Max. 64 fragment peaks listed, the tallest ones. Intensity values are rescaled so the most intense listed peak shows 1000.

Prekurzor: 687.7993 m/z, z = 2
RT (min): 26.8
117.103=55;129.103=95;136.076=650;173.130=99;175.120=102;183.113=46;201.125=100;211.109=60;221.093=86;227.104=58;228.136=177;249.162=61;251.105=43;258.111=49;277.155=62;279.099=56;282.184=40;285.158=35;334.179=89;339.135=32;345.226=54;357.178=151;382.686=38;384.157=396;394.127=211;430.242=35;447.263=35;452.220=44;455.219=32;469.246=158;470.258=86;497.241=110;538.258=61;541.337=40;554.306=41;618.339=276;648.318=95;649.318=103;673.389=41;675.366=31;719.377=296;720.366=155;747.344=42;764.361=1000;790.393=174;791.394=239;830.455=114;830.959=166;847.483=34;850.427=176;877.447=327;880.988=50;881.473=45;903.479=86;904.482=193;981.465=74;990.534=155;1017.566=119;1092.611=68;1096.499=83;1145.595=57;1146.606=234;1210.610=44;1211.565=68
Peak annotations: y1 = 175.120, y5 = 618.339, y7 = 850.427, y8 = 981.465, y9 = 1096.499, b2 = 279.099, b3 = 394.127, a2 = 251.105, immonium Y = 136.076
Proposed peptides:
1. YDDMMTPFQAR (prob. 0.99)
Calculated monoisotopic mass: 1373.5744 Da | Mass error: +7.0 ppm | Explained intensity: 21% | Cleavages seen: 5 of 10 | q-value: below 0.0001 | Protein match: Beta-Ala-Xaa dipeptidase (DEACI_2857, A0A8S0WPU6) | Position in protein: 349-359 | Taxon: Acididesulfobacillus acetoxydans | Order not fixed by the main ion series: Y1-D2, M5-T6, P7-A10
Likely interfering peptide: YGYIIPEYAER, charge 2, m/z 687.34; its peaks: b2 = 221.093, b3 = 384.157, b4 = 497.241, y6 = 764.361, y7 = 877.447, y8 = 990.534, y10 = 1210.610

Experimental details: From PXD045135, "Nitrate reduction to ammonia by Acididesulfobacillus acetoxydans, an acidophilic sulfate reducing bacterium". Sample: Acididesulfobacillus acetoxydans. Recorded for this sample: strain: DSM 29876; material: cells; medium: anoxic basal medium with glycerol and yeast extract; time: mid-exponential phase; treatment: nitrate as electron acceptor (20 mM nitrate). The protease used was trypsin. The fragmentation method was HCD, and the measurements were made on Orbitrap Exploris 480.